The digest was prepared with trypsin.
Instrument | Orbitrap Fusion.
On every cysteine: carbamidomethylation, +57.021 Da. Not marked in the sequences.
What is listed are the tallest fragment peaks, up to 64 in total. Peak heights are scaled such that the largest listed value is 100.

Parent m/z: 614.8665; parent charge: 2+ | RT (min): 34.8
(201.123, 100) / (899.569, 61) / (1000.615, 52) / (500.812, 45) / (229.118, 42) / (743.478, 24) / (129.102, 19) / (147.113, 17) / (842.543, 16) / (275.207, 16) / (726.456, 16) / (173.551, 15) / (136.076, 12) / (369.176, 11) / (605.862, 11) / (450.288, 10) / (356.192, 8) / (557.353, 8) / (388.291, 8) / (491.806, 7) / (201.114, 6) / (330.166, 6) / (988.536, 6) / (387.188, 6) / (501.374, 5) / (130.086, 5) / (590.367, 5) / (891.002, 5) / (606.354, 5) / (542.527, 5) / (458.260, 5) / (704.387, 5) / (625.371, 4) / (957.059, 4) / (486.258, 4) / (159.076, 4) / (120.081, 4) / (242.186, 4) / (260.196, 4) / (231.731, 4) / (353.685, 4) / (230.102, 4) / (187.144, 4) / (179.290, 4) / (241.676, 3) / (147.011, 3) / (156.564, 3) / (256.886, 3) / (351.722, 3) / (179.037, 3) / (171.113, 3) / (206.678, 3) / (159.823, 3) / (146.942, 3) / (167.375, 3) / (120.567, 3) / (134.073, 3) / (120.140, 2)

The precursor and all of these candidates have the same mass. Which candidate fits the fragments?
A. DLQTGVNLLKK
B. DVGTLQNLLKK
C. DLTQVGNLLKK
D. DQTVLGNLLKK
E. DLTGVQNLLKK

E, sequence DLTGVQNLLKK. How many b and y ions match? 8 for A, 7 for B, 11 for C, 5 for D and 15 for E.

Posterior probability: 99%
Labelled peaks: 147.113 (y1 +K), 275.207 (y2 +K), 388.291 (y3 +L), 501.374 (y4 +L), 743.478 (y6 +QN), 842.543 (y7 +V), 899.569 (y8 +G), 450.288 (y8++), 1000.615 (y9 +T), 500.812 (y9++), 557.353 (y10++ +L), 229.118 (b2 +DL), 330.166 (b3 +T), 387.188 (b4 +G), 486.258 (b5 +V), 129.102 (y1-H2O), 130.086 (y1-NH3), 726.456 (y6-NH3), 491.806 (y9-H2O++), 369.176 (b4-H2O), 201.123 (a2), 458.260 (a5), 605.862 (precursor-H2O++), 606.354 (precursor-NH3++), 159.076 (internal TG), 242.186 (internal LK), 356.192 (internal QNL)